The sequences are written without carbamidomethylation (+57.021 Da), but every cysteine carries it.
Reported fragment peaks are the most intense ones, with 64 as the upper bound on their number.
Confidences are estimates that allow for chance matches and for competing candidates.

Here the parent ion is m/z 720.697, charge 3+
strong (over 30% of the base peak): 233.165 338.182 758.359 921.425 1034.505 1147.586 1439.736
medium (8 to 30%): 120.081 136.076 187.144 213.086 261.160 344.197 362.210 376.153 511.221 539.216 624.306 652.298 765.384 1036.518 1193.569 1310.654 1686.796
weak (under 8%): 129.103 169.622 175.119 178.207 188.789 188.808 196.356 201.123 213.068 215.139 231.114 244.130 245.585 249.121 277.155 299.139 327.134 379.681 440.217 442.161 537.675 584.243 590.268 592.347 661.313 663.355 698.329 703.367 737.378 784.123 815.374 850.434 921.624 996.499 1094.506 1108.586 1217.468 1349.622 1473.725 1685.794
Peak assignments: y1 175.12 | y2 338.18 | y4 590.27 | y6 758.36 | y6++ 379.68 | y7 921.43 | y8 1034.51 | y9 1147.59 | y10 1310.65 | y11 1473.73 | y13 1685.79 | b2 261.16 | b3 362.21 | b7 850.43 | b3-H2O 344.20 | a2 233.17 | TL-CO internal 187.14 | PD internal 213.09 | TL internal 215.14 | FT-H2O internal 231.11 | FT internal 249.12 | YL internal 277.16 | YY-CO internal 299.14 | YY internal 327.13 | PDY internal 376.15 | YYL internal 440.22 | DYY internal 442.16 | PDYY internal 539.22 | PAHDY internal 584.24 | PDYYL internal 652.30 | PDYYLL internal 765.38 | immonium F 120.08 | immonium Y 136.08
Rank 1: IFTLPDYYLLYPAHDYR
Confidence in the match: secure, 99%
Calculated monoisotopic mass: 2159.0728 Da
Explained intensity: 75%
Organism: Trichoplusia ni

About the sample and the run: Species listed for the study: Spodoptera frugiperda and Trichoplusia ni. Experimental condition: strain: High Five; material: cells; extract: tryptic peptides, high pH reversed-phase prefractionated; method: MaxQuant Andromeda peak list, HCD FTMS. Protein digestion was performed with trypsin. These are deconvoluted peaks, so an ion of higher charge, the precursor included, can appear at its 1+ m/z.